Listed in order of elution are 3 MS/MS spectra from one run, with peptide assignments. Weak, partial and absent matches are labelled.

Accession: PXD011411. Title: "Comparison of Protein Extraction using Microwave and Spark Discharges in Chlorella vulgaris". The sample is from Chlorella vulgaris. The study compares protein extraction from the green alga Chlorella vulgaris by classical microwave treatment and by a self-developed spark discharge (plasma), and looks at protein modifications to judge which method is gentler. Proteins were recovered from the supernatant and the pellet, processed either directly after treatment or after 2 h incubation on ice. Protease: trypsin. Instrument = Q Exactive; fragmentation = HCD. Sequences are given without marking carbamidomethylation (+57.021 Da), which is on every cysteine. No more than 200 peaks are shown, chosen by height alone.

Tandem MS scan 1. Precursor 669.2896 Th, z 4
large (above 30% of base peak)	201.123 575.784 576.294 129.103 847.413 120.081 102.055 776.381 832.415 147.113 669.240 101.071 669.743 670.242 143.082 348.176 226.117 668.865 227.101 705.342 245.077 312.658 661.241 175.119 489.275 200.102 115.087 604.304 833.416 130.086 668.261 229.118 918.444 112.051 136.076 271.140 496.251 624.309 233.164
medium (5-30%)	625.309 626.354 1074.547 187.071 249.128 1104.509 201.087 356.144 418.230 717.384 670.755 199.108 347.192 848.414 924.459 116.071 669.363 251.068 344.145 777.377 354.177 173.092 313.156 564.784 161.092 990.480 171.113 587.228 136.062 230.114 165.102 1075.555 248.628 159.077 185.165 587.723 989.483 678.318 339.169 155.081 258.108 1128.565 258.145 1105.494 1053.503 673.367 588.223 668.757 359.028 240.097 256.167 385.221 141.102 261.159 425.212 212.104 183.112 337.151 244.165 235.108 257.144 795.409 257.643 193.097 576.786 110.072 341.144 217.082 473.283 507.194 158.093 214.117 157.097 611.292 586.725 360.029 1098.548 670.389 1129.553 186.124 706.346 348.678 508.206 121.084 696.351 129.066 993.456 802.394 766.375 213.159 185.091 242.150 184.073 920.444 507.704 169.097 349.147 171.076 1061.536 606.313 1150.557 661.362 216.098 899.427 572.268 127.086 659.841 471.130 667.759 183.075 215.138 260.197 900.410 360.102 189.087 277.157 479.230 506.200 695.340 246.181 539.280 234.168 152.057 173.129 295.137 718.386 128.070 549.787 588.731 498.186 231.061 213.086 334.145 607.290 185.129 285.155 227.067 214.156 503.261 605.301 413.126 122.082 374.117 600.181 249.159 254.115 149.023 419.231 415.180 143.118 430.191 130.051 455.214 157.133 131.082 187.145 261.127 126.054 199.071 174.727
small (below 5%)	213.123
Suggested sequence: QAAPQQAADEEDDEADAAAAESAAAEK isolated at M+1 - 0.99
Modified residues: none
Peak assignments: 576.29 y6+, 129.10 y1-H2O+, 847.41 y9+, 102.06 immonium E, 776.38 y8+, 147.11 y1+, 101.07 a1+, 705.34 y7+, 200.10 b2+, 130.09 y1-NH3+, 918.44 y10+, 271.14 b3+, 496.25 b5+, 624.31 b6+, 625.31 b6+ M+1, 1104.51 y12+, 418.23 y4+, 347.19 y3+, 848.41 y9+ M+1, 354.18 internal PQQ, 990.48 y11+ M+1, 230.11 internal SAA, 989.48 y11+, 678.32 b7-NH3+, 258.11 internal AAD, 258.15 y2-H2O+, 425.21 internal APQQ, 212.10 internal SAA-H2O, 214.12 internal AAA, 706.35 y7+ M+1, 766.38 b8+, 183.08 b2-NH3+, 360.10 internal EDD, 479.23 b5-NH3+, 695.34 b7+, 607.29 b6-NH3+, 285.16 internal AAAA, 374.12 internal DEE, 254.12 b3-NH3+, 419.23 y4+ M+1

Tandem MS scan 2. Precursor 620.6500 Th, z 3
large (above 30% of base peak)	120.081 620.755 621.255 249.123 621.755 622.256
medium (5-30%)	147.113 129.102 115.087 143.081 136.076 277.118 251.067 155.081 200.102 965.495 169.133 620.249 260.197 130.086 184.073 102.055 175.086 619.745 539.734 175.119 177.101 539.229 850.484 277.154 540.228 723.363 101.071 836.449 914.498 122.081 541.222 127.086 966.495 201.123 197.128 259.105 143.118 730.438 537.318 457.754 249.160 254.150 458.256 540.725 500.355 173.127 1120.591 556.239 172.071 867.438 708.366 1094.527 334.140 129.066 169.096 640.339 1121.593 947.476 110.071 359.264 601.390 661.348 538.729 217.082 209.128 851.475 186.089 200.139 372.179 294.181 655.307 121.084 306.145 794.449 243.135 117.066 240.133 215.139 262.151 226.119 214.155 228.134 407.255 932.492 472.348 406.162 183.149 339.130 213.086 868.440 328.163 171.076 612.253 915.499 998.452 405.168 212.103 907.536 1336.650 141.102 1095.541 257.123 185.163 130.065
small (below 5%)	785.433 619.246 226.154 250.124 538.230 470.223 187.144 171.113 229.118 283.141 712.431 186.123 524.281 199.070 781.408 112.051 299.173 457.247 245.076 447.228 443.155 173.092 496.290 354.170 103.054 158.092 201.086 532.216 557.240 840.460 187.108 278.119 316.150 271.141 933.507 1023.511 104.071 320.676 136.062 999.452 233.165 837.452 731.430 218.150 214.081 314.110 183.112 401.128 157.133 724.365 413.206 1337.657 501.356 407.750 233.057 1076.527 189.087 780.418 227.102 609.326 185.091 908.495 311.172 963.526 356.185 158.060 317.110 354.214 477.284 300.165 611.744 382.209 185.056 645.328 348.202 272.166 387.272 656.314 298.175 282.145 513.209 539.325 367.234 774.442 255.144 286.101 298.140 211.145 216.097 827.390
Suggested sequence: AAGAGPVTDSTW[Oxidation]EELVLK - 0.75 or other - 0.25
Peak assignments: 147.11 y1+, 129.10 y1-H2O+, 115.09 a2+, 143.08 b2+, 200.10 b3+, 260.20 y2+, 130.09 y1-NH3+, 102.06 immonium E, 914.50 y7-H2O+, 730.44 y6+, 457.75 y7-H2O++, 458.26 y7-H2O++ M+1, 1120.59 y9+, 1121.59 y9+ M+1, 359.26 y3+, 601.39 y5+, 472.35 y4+, 328.16 b5+, 915.50 y7-H2O+ M+1, 1336.65 y11+, 524.28 b7+, 496.29 a7+, 271.14 b4+, 1337.66 y11+ M+1, 300.17 a5+, 827.39 b10+

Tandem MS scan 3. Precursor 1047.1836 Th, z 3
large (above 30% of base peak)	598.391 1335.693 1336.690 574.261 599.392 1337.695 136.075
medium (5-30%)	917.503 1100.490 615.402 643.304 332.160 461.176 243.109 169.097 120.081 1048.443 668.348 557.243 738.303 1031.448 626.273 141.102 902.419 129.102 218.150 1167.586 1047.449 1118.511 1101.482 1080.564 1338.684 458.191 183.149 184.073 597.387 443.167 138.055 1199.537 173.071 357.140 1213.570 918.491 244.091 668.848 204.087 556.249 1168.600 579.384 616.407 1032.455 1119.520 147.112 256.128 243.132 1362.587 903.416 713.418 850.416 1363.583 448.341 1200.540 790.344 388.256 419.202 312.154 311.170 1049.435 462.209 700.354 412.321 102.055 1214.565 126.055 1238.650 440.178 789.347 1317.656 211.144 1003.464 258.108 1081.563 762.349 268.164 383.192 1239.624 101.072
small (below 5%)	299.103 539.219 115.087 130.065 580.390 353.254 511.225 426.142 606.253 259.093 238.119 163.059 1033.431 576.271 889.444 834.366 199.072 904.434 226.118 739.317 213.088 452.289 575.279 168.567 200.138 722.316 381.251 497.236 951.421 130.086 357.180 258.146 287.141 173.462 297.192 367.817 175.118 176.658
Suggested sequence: AGNW[Dioxidation]LPGSDTPAYLESLPASYGFDPLGLAK - 0.90
Modified residues: dioxidation on W4
Peak assignments: 598.39 y6+, 1335.69 y13+, 1336.69 y13+ M+1, 574.26 b5+, 599.39 y6+ M+1, 1337.70 y13+ M+2, 136.08 immonium Y, 917.50 y9+, 332.16 internal W[Dioxidation]L, 461.18 b4+, 243.11 b3+, 169.10 internal PA, 120.08 immonium F, 668.35 y13++, 557.24 b5-NH3+, 1031.45 b10+, 141.10 internal PA-CO, 129.10 y1-H2O+, 218.15 y2+, 1167.59 y11+, 1080.56 y10+, 458.19 internal PGSDT, 183.15 internal LP-CO, 443.17 b4-H2O+, 1199.54 b12+, 357.14 internal PGSD, 668.85 y13++ M+1, 556.25 b5-H2O+, 1168.60 y11+ M+1, 1032.46 b10+ M+1, 147.11 y1+, 256.13 internal PAS, 243.13 internal LE, 1362.59 b13+, 713.42 y7+, 1363.58 b13+ M+1, 1200.54 b12+ M+1, 388.26 y4+, 102.06 immonium E, 1238.65 y12+, 1317.66 y13-H2O+, 211.14 internal LP, 1081.56 y10+ M+1, 268.16 internal LPG, 383.19 internal DPLG, 101.07 a2+, 238.12 internal PAS-H2O, 213.09 internal DP, 452.29 internal PLGLA, 200.14 y2-H2O+, 381.25 internal PLGL, 130.09 y1-NH3+